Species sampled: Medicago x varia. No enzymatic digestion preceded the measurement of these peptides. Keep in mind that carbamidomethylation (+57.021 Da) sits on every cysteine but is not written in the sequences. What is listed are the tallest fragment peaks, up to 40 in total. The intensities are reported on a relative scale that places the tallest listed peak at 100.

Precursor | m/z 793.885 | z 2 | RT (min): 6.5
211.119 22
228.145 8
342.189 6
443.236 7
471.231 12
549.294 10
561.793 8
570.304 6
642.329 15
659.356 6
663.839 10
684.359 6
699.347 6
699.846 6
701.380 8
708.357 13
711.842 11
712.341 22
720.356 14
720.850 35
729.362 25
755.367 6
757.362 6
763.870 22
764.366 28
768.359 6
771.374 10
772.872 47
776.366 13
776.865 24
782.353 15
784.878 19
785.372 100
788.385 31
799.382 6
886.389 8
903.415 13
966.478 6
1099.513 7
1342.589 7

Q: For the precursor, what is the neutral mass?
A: 1585.755 Da, the result of (m/z minus 1.00728) times 2.

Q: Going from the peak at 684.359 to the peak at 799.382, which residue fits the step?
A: Gap 115.023: aspartate (D), residue mass 115.027.

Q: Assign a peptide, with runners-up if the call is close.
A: ARNEGRDLAREGNE (almost certain, 99%)

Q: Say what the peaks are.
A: 788.39 y7, 903.42 y8, 228.15 b2, 342.19 b3, 471.23 b4, 684.36 b6, 799.38 b7, 570.30 b10++, 720.36 b13++, 886.39 y8-NH3, 1099.51 y10-NH3, 1342.59 y12-NH3, 211.12 b2-NH3, 782.35 b7-NH3, 966.48 b9-NH3, 561.79 b10-NH3++, 711.84 b13-NH3++, 443.24 a4, 784.88 precursor-H2O++, 785.37 precursor-NH3++

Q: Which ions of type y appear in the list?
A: y7 and y8.

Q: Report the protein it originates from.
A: Ribulose bisphosphate carboxylase large chain (rbcL, P04991, Medicago sativa), residues 430 to 443 (shared; other genes: 7).

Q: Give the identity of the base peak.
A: m/z 785.372 is assigned as precursor-NH3++, that is, the whole peptide after loss of ammonia.